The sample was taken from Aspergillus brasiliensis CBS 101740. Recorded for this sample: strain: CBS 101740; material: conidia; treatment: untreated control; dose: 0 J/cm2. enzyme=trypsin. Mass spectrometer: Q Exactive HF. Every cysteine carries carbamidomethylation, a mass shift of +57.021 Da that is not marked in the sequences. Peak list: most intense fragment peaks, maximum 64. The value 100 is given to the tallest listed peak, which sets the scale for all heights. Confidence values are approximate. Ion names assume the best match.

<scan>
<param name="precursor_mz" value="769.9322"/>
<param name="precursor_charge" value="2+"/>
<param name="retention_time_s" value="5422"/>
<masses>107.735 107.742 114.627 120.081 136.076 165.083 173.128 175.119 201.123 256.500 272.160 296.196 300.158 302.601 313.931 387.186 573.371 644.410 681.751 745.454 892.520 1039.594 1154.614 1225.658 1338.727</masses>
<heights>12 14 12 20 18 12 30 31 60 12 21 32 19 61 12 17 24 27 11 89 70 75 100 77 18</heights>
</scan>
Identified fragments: 1154.614 -> y10, 745.454 -> y7, 1225.658 -> y11, 1039.594 -> y9, 892.520 -> y8, 201.123 -> b2, 296.196 -> b3-H2O, 175.119 -> y1, 173.128 -> a2, 644.410 -> y6, 573.371 -> y5, 272.160 -> internal SLA, 120.081 -> Imm-F, 300.158 -> internal LAD, 1338.727 -> y12, 387.186 -> internal SLAD
Peptide candidates:
1. ISLADFFTAALLTR (confidence 99%)
Modifications: none
Formula: C72H115N17O20
Explained intensity: 81%
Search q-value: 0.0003
Source protein: Elongation factor 1-gamma (ASPBRDRAFT_132450, A0A1L9UBW1)
Protein positions: 160-173
Protein's organism: Aspergillus brasiliensis
Order not fixed by the main ion series: I1-S2, A10-T13